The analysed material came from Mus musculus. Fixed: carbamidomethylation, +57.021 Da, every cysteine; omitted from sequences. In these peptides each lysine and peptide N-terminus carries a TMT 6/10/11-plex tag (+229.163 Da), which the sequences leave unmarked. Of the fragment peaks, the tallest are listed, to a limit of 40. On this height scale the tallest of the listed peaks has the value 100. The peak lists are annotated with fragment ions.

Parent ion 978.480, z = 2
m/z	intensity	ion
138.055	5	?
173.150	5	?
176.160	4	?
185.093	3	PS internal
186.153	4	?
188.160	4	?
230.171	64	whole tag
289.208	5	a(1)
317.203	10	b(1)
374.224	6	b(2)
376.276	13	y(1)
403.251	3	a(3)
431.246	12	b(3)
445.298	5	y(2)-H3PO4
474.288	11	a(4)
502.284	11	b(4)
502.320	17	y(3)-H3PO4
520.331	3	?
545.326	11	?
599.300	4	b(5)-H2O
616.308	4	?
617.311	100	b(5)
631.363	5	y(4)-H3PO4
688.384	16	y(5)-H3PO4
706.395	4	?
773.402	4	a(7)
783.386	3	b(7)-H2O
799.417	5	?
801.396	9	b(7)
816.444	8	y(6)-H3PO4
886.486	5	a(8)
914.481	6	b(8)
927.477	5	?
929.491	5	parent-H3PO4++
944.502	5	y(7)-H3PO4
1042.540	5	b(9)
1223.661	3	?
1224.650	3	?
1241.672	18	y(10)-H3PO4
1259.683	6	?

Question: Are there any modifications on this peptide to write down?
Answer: Yes, record phosphorylation on S14.

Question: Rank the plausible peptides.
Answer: SGGADPSLQQGEGS(ph)K
Chance of being right: 0.99
Next best: none

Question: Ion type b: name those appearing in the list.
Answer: b1, b2, b3, b4, b5, b7, b8 and b9.

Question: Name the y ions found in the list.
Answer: y1.

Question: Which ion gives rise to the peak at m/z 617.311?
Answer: What appears at m/z 617.311 is b(5), namely the first 5 residues (SGGAD), charge 1+.